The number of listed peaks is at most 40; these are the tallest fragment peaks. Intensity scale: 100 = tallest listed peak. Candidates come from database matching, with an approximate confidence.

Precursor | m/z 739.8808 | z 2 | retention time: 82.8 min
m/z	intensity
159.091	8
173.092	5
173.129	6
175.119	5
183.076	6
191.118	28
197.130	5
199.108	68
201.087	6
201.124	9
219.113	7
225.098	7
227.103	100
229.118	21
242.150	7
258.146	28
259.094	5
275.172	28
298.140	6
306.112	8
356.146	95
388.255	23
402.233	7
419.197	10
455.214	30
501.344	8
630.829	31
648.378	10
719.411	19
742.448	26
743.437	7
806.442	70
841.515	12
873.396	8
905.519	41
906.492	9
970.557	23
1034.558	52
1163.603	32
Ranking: {"FAPEEVSAM[+15.9949]ILQK": "near certain"}
Modified residues: oxidation on M9
Elemental formula: C66H107N15O21S
Calculated mass: 1477.7487 Da
Bond coverage: 10 of 12
Measured neutral mass: 1477.747 Da
Order taken from the database: F1-A2, Q12-K13
Matched peaks:
191.118 → a2
199.108 → int(PE-CO)
201.124 → int(EV-CO)
219.113 → b2
227.103 → int(PE)
229.118 → int(EV)
242.150 → int(LQ)
258.146 → y2-NH3
259.094 → int(EE)
275.172 → y2
298.140 → int(APE)
306.112 → int(SAM[+15.9949])
356.146 → int(PEE)
388.255 → y3
419.197 → int(SAM[+15.9949]I)
455.214 → int(PEEV)
501.344 → y4
630.829 → y11++
648.378 → y5
719.411 → y6
742.448 → y7-CH4SO
806.442 → y7
841.515 → y8-CH4SO
905.519 → y8
970.557 → y9-CH4SO
1034.558 → y9
1163.603 → y10

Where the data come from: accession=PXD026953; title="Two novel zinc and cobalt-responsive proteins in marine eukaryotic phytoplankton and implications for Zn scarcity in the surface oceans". Recorded for this sample: organism: Thalassiosira pseudonana; strain: CCMP1335; material: whole cells; treatment: cobalt added (no zinc); time: log phase; medium: EDTA-buffered trace metal seawater medium. The proteins had been digested by trypsin. Analysis was carried out on Q Exactive.